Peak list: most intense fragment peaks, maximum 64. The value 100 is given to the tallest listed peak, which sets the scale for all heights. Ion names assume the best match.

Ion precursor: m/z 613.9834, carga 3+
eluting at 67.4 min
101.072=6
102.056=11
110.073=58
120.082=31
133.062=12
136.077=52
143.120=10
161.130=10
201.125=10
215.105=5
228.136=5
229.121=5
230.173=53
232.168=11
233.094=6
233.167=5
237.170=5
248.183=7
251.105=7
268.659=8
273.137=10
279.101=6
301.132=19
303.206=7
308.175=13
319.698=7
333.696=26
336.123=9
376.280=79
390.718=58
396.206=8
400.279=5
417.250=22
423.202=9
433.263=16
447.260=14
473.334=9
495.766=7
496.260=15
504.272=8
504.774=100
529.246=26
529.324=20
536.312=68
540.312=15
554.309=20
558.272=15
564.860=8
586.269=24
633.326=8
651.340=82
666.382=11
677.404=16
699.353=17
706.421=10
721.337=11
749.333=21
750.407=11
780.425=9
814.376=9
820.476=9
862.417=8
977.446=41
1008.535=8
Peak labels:
y1	376.280
y2	536.312
y2^2+	268.659
y3	651.340
y4	750.407
b2	279.101
b3	336.123
b5	586.269
b6	749.333
b7	862.417
b8	977.446
y3-18	633.326
a2	251.105
a5	558.272
a6	721.337
GIH internal	308.175
DGIH internal	423.202
HYLD internal	529.246
imm H	110.073
imm Y	136.077
cleaved tag	230.173
Peptide: YDGIHYLDIVDC(cam)K(tmt)
Reliability: 99%
Modified residues: carbamidomethylation on C12 and a TMT 6/10/11-plex tag on K13; Precursor mass error: +11.3 ppm; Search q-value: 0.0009

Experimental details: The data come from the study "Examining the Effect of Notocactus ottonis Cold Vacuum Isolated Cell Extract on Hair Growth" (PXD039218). Experimental condition: organism: Mus musculus; material: skin; treatment: vehicle (propylene glycol, ethanol, water); time: 1 week; fraction: 4. Digestion of the proteins employed trypsin. These are HCD spectra acquired on Q Exactive.